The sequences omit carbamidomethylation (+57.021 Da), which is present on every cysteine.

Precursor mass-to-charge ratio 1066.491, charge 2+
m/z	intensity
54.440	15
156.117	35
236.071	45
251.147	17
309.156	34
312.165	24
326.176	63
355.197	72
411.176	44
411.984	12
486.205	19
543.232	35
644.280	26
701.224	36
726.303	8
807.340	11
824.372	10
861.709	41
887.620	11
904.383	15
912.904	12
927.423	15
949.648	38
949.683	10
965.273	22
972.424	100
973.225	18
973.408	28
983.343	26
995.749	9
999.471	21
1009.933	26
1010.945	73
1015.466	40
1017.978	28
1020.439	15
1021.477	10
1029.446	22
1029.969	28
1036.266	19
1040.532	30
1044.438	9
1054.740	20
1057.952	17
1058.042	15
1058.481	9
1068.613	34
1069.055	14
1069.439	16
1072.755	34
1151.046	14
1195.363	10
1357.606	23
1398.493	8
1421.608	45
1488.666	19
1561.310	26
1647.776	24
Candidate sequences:
1. LHCSGRPLSYWMTGCHLG (90%)
Mods: only the fixed ones
Chemical formula: C92H138N28O25S3
Theoretical neutral mass: 2130.9550 Da
Matched intensity: 30%
Bond coverage: 10 of 17
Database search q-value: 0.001
Protein: Lysozyme B (LYZB, A0A077SA08)
Residues the ladder does not order: S4-R6, P7-W11, L17-G18
Annotated peaks: 326.176 is y3+, 486.205 is y4+, 543.232 is y5+, 644.280 is y6+, 1421.608 is y12+, 1009.933 is y17++, 251.147 is b2+, 411.176 is b3+, 1357.606 is b11+, 1488.666 is b12+, 972.424 is b16++, 1020.439 is b17-NH3++, 1057.952 is parent-NH3++

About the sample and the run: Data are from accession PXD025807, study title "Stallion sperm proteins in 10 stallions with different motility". Source species: Equus caballus. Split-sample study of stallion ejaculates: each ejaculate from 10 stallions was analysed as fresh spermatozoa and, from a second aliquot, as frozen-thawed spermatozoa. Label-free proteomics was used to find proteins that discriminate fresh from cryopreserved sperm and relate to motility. The sample: material: spermatozoa; method: reversed-phase UHPLC, positive ESI, Q-TOF, auto MS/MS, label-free. Protein cleavage by trypsin. The technique used to fragment the peptides was CID.